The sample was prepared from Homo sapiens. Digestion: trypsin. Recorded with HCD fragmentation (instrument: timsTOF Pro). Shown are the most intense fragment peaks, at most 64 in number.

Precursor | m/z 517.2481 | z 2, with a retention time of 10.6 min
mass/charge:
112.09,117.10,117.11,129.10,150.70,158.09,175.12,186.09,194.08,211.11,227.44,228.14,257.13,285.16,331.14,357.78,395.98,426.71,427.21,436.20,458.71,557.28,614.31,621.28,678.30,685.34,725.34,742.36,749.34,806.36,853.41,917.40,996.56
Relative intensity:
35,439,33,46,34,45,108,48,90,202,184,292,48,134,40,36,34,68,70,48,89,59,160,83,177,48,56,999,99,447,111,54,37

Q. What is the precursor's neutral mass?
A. A neutral mass of 1032.482 Da follows from (m/z − 1.00728) × 2.

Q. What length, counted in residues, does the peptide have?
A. Its length is 10 residues.

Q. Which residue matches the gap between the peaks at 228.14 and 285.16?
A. Gap 57.02: glycine (G), residue mass 57.02.

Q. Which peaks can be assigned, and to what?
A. y(1) +R = 175.12, y(3) +NM(+15.99) = 436.20, y(5) +GQ = 621.28, y(6) +G = 678.30, y(7) +A = 749.34, y(8) +G = 806.36, b(2) +VQ = 228.14, b(3) +G = 285.16, y(1)-NH3 = 158.09, y(5)-CH4SO = 557.28, y(6)-CH4SO = 614.31, y(6)-NH3(2+) = 331.14, y(7)-CH4SO = 685.34, y(8)-CH4SO = 742.36, y(9)-NH3 = 917.40, b(2)-NH3 = 211.11, internal-GAG = 186.09, internal-QGA = 257.13, R-NH3 immonium = 112.09

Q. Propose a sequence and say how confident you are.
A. VQGAGGQNM(+15.99)R
Assignment confidence: 0.99
Alternatives: nothing close

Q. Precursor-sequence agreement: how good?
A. The calculated m/z comes out at 517.2458, for an error of +4.4 ppm.